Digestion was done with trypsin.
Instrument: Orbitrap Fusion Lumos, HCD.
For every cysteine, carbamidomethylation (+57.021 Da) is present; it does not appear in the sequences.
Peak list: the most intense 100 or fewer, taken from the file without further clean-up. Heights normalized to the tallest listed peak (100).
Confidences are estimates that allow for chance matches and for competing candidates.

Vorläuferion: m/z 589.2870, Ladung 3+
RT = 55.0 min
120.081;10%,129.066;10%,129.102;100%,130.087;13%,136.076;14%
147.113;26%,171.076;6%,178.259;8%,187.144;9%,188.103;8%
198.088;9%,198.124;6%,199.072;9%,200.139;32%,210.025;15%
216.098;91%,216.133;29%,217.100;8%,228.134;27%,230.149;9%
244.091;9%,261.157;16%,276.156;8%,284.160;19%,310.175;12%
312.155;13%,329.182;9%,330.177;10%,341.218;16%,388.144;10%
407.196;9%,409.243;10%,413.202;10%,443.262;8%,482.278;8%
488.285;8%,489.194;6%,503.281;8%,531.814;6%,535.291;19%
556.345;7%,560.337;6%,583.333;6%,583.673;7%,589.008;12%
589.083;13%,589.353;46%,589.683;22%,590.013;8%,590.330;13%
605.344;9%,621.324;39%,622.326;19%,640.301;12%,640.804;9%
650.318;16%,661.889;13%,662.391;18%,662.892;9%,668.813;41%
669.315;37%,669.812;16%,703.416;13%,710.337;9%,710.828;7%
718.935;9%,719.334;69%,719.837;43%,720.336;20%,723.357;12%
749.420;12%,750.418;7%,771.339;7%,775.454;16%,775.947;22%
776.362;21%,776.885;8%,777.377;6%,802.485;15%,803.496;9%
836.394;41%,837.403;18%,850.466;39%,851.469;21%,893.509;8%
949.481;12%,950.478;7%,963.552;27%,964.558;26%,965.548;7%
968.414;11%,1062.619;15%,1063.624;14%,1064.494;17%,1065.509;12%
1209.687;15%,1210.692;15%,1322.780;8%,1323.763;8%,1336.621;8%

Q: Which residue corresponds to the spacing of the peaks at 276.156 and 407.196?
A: The observed gap, 131.040, agrees with the residue mass of methionine (M), 131.040.

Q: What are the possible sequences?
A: TNITGSQDIWDKMEK 99%

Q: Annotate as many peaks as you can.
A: 147.113 y1 +K, 276.156 y2 +E, 407.196 y3 +M, 535.291 y4 +K, 650.318 y5 +D, 836.394 y6 +W, 949.481 y7 +I, 640.301 y10++ +SQD, 1336.621 y11 +G, 668.813 y11++, 719.334 y12++ +T, 216.098 b2 +TN, 329.182 b3 +I, 129.102 y1-H2O, 130.087 y1-NH3, 710.337 y12-H2O++, 710.828 y12-NH3++, 198.088 b2-H2O, 199.072 b2-NH3, 312.155 b3-NH3, 413.202 b4-NH3, 188.103 a2, 388.144 GSQD internal, 217.100 b2 13C, 640.804 y10++ 13C, 669.315 y11++ 13C, 669.812 y11++ 13C2, 719.837 y12++ 13C, 720.336 y12++ 13C2, 837.403 y6 13C, 950.478 y7 13C